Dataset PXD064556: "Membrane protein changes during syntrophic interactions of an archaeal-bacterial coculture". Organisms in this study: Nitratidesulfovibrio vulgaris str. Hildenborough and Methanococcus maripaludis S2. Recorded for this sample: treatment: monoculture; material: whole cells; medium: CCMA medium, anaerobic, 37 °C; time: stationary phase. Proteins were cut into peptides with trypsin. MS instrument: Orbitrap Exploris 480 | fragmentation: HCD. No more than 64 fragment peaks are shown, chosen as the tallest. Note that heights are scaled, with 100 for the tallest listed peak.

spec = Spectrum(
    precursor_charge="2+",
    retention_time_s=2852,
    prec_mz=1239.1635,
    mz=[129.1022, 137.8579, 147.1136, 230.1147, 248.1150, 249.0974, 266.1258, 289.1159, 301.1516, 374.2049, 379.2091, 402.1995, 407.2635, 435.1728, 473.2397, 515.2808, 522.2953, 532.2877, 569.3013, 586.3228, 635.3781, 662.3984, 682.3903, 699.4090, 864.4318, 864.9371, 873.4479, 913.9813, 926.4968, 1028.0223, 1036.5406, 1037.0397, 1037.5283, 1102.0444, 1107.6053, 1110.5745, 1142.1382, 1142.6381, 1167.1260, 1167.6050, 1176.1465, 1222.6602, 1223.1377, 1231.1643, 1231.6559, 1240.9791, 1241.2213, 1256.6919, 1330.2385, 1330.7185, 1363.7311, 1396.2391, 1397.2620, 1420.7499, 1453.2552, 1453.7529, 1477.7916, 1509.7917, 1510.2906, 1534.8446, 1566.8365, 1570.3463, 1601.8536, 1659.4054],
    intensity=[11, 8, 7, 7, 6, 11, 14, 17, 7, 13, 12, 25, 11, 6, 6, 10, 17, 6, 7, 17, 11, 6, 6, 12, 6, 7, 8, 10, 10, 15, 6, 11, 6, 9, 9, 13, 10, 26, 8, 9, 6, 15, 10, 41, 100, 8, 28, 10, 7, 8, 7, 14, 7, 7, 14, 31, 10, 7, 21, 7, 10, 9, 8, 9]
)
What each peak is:
- y1 +K, 147.1136
- y3 +FI, 407.2635
- y4 +D, 522.2953
- y5 +I, 635.3781
- y13, 1453.7529
- b2 +QH, 266.1258
- b3 +L, 379.2091
- b6 +LGL, 662.3984
- y1-H2O, 129.1022
- y15-NH3^2, 864.4318
- b2-H2O, 248.1150
- b2-NH3, 249.0974
- b5-NH3, 532.2877
- y15-NH3^2+i, 864.9371
Interpretation: QHLLGLAYQGLNADNLVIDFIK plus a sodium ion in place of a proton (+21.982 Da), site not determined
How sure: 0.40
Runners-up: nothing close